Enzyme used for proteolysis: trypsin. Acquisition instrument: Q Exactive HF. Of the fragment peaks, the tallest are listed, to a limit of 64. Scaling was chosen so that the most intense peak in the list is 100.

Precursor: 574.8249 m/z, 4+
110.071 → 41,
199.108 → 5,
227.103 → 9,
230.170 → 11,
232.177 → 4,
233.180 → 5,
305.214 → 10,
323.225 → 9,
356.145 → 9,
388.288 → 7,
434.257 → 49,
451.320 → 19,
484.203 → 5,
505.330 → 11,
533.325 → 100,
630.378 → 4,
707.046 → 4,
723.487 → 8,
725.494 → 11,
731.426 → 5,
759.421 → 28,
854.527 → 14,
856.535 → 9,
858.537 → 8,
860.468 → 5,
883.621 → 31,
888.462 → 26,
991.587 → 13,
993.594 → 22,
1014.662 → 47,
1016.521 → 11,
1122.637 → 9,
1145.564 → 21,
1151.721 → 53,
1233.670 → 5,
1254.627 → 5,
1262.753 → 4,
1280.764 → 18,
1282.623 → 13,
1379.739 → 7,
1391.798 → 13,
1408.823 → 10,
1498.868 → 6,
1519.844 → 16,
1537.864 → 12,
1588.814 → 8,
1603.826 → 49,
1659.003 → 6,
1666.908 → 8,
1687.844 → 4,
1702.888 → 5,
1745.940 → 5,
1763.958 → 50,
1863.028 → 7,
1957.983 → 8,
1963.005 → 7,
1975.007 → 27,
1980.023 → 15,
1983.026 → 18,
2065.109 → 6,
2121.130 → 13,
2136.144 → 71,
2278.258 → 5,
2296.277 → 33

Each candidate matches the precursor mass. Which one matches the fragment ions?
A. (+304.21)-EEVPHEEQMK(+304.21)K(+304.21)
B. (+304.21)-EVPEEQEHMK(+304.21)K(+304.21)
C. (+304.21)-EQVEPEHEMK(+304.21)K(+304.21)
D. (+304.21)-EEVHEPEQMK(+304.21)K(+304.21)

B

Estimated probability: 99%
Fragment assignments: 451.320 is y1, 883.621 is y2, 1014.662 is y3, 1151.721 is y4, 1280.764 is y5, 1408.823 is y6, 1537.864 is y7, 1666.908 is y8, 1763.958 is y9, 1863.028 is y10, 434.257 is b1, 533.325 is b2, 630.378 is b3, 759.421 is b4, 888.462 is b5, 1016.521 is b6, 1145.564 is b7, 1282.623 is b8, 1262.753 is y5-H2O, 1391.798 is y6-NH3, 1519.844 is y7-H2O, 1745.940 is y9-H2O, 505.330 is a2, 731.426 is a4, 860.468 is a5, 1254.627 is a8, 2296.277 is precursor, 199.108 is int. PE-CO, 227.103 is int. PE, 356.145 is int. PEE, 484.203 is int. PEEQ, 110.071 is imm H, 305.214 is tag ion